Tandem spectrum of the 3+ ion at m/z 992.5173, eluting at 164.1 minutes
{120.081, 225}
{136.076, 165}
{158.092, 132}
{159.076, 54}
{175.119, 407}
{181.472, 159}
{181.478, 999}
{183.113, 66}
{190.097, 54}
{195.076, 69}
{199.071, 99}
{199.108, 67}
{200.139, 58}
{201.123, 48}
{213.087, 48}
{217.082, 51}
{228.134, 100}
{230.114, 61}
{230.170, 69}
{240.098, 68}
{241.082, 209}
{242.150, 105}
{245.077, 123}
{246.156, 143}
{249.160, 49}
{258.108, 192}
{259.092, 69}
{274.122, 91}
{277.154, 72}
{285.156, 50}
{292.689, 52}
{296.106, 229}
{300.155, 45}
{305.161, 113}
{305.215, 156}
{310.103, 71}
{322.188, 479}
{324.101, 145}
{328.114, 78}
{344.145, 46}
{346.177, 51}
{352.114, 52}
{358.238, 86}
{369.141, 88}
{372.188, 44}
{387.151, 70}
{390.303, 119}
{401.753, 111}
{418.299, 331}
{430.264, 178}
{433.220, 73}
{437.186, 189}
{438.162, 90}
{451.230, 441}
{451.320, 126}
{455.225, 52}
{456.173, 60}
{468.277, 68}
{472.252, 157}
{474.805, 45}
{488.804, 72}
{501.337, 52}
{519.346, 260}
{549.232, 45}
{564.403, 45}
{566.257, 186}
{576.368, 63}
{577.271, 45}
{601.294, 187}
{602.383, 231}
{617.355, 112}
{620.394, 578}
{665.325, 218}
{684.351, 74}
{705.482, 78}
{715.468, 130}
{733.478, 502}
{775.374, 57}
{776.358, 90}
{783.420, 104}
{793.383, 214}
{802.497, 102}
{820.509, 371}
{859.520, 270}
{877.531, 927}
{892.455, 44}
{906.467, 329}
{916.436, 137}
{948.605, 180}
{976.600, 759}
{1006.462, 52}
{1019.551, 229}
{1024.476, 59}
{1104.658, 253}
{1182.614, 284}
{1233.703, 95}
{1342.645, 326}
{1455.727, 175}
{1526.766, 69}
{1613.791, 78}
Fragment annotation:
ion	m/z
y1	175.119
y2	322.188
y3	451.230
y4	566.257
y5	665.325
y6	793.383
y7	906.467
y8	1019.551
y9	1182.614
y10	1342.645
y11	1455.727
y12	1526.766
y13	1613.791
b1	418.299
b2	519.346
b3	620.394
b4	733.478
b5	820.509
b6	877.531
b7	976.600
b8	1104.658
b9	1233.703
y1-17	158.092
y2-17	305.161
y3-18	433.220
y4-17	549.232
y6-18	775.374
y6-17	776.358
b2-18	501.337
b3-18	602.383
b4-18	715.468
b5-18	802.497
b6-18	859.520
a1	390.303
a4	705.482
a7	948.605
internal SA	159.076
internal LS-18	183.113
internal ES-18	199.071
internal VQ-28	200.139
internal LS	201.123
internal ES	217.082
internal VQ	228.134
internal QE-28	230.114
internal QE-18	240.098
internal EE-18	241.082
internal LQ	242.150
internal DE	245.077
internal YL-28	249.160
internal QE	258.108
internal EE	259.092
internal LC[+57.0215]	274.122
internal YL	277.154
internal GVQ	285.156
internal C[+57.0215]Y-28	296.106
internal C[+57.0215]Y	324.101
internal VDE	344.145
internal QEE-18	369.141
internal SGVQ	372.188
internal QEE	387.151
internal LC[+57.0215]Y	437.186
imm(F)	120.081
imm(Y)	136.076
whole tag	305.215
First choice: [+304.2071]-LTTLSGVQEESALC[+57.0215]YLLQVDEFR
Reliability: 99%
Modified residues: a TMTpro tag on the N-terminus and carbamidomethylation on C14; Theoretical neutral mass: 2974.5282 Da; Mass error: +0.6 ppm; Matched intensity: 76%; Backbone bonds with an ion: 22 of 22; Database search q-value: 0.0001; Observed mass: 2974.530 Da

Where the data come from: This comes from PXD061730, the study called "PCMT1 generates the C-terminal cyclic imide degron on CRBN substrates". The study's record names Homo sapiens and Mus musculus. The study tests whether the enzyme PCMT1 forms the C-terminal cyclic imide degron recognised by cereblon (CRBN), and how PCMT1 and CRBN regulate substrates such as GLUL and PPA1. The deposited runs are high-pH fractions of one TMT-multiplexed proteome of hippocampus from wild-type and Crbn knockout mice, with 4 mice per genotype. Experimental condition: run type: fraction series; material: hippocampus; tmt channels: wild type and Crbn knockout mice (4 each); fraction: 14. The proteins underwent trypsin digestion. Instrument: Orbitrap Eclipse; fragmentation: HCD.